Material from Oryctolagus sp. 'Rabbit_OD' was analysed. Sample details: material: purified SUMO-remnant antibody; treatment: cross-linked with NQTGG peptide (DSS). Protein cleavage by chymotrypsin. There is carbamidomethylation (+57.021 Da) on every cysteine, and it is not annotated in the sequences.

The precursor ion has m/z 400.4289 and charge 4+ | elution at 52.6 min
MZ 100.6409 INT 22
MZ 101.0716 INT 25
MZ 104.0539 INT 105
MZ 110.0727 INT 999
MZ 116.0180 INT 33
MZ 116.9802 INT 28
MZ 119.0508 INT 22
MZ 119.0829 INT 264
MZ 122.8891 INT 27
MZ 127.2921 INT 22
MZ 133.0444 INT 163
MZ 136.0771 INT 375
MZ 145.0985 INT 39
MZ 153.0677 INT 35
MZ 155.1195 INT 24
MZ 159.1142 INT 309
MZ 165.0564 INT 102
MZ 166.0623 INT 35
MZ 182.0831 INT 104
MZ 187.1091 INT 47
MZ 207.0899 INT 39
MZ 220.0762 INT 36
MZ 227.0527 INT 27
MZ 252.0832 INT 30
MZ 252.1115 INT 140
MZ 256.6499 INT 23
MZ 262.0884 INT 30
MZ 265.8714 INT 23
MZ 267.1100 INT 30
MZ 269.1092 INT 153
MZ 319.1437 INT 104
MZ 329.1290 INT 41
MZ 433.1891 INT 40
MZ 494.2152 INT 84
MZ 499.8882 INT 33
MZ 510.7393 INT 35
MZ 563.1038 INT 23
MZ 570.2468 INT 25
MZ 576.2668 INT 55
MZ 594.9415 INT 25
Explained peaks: y1 +Y = 182.0831; y2 +H = 319.1437; y3 +N = 433.1891; y4 +H = 570.2468; y8++ = 510.7393; y9++ +M = 576.2668; y12+++ +CSV = 499.8882; b2 +TC = 262.0884; int. SV-CO = 159.1142; int. SV = 187.1091; int. HN = 252.1115; int. HE = 267.1100; int. MH = 269.1092; imm(M) = 104.0539; imm(H) = 110.0727; imm(C(cam)) = 133.0444; imm(Y) = 136.0771
Sequence: TCSVMHEALHNHY
Match probability: 99%
Alternatives: -
Molecular formula: C67H99N21O21S2 | Calculated monoisotopic mass: 1597.6766 Da | Mass error: +6.2 ppm | Explained intensity: 73% | Cleavages seen: 8 of 12 | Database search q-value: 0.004 | Observed mass: 1597.686 Da | Order not fixed by the main ion series: S3-V4, H6-L9